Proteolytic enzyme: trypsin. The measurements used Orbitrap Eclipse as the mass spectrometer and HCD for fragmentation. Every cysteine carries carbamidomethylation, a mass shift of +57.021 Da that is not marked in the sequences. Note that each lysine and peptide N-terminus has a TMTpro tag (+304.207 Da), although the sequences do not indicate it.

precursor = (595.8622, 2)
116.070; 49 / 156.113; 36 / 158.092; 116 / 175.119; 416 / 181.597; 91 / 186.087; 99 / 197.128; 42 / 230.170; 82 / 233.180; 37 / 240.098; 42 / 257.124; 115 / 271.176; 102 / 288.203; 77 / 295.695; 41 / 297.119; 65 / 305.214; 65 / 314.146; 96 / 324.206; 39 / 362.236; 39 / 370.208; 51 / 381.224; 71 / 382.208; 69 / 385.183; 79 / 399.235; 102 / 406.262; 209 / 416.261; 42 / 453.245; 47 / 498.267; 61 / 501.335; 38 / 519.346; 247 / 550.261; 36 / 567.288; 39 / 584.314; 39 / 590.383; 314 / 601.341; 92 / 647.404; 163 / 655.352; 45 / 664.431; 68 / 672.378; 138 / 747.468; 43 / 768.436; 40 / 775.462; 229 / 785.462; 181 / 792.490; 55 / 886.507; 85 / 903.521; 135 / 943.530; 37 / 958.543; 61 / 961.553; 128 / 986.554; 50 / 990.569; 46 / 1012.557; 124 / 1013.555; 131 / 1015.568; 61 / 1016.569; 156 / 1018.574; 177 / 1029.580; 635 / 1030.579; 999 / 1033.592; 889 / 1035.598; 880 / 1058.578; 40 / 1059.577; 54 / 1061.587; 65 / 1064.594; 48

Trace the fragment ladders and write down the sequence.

Precursor record: m/z 595.8622 | charge 2+ | neutral mass 1189.710 Da.

y ions: C-terminus first, starting mass water plus a proton (19.018):
y1 175.119: +156.101 = R
y2 288.203: +113.084 = L/I
y3 416.261: +128.058 = Q
y5 601.341: +185.080 = a gap consistent with A + N, or G + Q
y6 672.378: +71.037 = A
y7 785.462: +113.084 = L/I
Final y -> MH+: 405.26 = T with the terminal +304.21

b series from the N-terminal end, starting value H+ (1.007):
b1 406.262: +405.255 = T with the terminal +304.21
b2 519.346: +113.084 = L/I
b3 590.383: +71.037 = A
b4 647.404: +57.021 = G
b5 775.462: +128.058 = Q
b6 903.521: +128.059 = Q
Going from the last b ion to the whole peptide (MH+ minus water): 269.19 = a gap consistent with L/I + R

This spectrum was matched to TLAGQQIR, which has a computed mass of 1189.710 Da. The masses do not tell L from I, so that choice is not read from the ladders.

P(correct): 0.99
Fragment assignments: 158.092 is y1-NH3 | 175.119 is y1 | 257.124 is internal-AGQ | 271.176 is y2-NH3 | 288.203 is y2 | 305.214 is cleaved tag | 314.146 is internal-GQQ | 370.208 is internal-QQI | 385.183 is internal-AGQQ | 399.235 is y3-NH3 | 406.262 is b1 | 416.261 is y3 | 501.335 is b2-H2O | 519.346 is b2 | 584.314 is y5-NH3 | 590.383 is b3 | 601.341 is y5 | 647.404 is b4 | 655.352 is y6-NH3 | 672.378 is y6 | 747.468 is a5 | 768.436 is y7-NH3 | 775.462 is b5 | 785.462 is y7 | 903.521 is b6